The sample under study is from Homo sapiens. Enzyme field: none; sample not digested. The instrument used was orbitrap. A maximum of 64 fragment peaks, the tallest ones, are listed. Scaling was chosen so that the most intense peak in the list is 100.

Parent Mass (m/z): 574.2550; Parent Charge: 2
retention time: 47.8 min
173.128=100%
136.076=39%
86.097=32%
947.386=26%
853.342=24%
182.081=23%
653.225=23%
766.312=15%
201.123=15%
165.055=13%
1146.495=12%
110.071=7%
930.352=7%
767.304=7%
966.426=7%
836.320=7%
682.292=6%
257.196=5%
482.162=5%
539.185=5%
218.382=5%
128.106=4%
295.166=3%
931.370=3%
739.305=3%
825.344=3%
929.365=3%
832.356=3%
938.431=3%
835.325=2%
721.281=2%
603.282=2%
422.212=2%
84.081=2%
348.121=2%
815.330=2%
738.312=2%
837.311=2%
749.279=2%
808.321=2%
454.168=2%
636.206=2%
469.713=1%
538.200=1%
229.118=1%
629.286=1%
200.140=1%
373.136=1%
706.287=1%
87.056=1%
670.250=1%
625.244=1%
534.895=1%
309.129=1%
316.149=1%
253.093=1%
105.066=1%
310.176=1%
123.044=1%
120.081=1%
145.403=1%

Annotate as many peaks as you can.
- y1, 182.081
- y2, 295.166
- y5, 603.282
- y7, 832.356
- y8, 947.386
- b2, 201.123
- b3, 316.149
- b7, 739.305
- b8, 853.342
- b9, 966.426
- y7-NH3, 815.330
- y8-H2O, 929.365
- y8-NH3, 930.352
- b7-H2O, 721.281
- b8-H2O, 835.325
- b8-NH3, 836.320
- a2, 173.128
- a8, 825.344
- a9, 938.431
- int ID, 229.118
- int DH, 253.093
- int HGN, 309.129
- int HGNL, 422.212
- int DNDH, 482.162
- immonium L/I, 86.097
- immonium N, 87.056
- immonium H, 110.071
- immonium Y, 136.076

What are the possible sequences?
#1 SIDNDHGNLY (0.99)

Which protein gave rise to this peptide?
Ral guanine nucleotide dissociation stimulator-like 3 (RGL3, Q3MIN7), residues 620 to 629.

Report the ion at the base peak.
Ion: a2. m/z: 173.128. Corresponds to the first 2 residues (SI), charge 1+, minus CO.